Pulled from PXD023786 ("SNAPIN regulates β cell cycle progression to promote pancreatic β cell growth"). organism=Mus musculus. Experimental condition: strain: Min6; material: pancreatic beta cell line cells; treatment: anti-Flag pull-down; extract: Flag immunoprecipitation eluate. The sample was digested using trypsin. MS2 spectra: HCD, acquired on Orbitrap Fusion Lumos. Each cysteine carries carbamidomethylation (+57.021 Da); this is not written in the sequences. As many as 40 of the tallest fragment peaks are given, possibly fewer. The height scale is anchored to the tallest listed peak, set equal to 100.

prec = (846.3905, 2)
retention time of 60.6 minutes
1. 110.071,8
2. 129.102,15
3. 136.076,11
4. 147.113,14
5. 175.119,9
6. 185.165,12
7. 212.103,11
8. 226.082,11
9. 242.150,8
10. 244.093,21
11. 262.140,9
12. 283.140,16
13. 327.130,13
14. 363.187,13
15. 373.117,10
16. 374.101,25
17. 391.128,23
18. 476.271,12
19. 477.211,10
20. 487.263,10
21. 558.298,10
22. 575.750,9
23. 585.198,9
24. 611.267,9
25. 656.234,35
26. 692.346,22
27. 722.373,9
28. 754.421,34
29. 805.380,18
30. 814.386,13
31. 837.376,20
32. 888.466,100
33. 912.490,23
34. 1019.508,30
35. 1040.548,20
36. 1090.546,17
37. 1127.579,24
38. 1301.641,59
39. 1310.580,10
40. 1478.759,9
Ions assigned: 147.113 = y1 +K, 262.140 = y2 +D, 363.187 = y3 +T, 476.271 = y4 +L, 692.346 = y6 +SE, 888.466 = y8 +PV, 1019.508 = y9 +M, 1090.546 = y10 +A, 1301.641 = y12 +PN, 244.093 = b2 +QD, 391.128 = b3 +M[+15.9949], 129.102 = y1-H2O, 226.082 = b2-H2O, 327.130 = b3-CH4SO, 373.117 = b3-H2O, 374.101 = b3-NH3, 585.198 = b5-NH3, 656.234 = b6-NH3, 814.386 = prec-CH4SO^2, 837.376 = prec-H2O^2, 212.103 = internal-PN, 283.140 = internal-PNA
Best candidate: QDM[+15.9949]PNAMPVSELTDK (high)
Mods: oxidation on M3
Precursor mass error: +7.2 ppm
Explained intensity: 67%
Cleavages seen: 10 of 14
Taxon: Mus musculus
Neutral mass: 1690.766 Da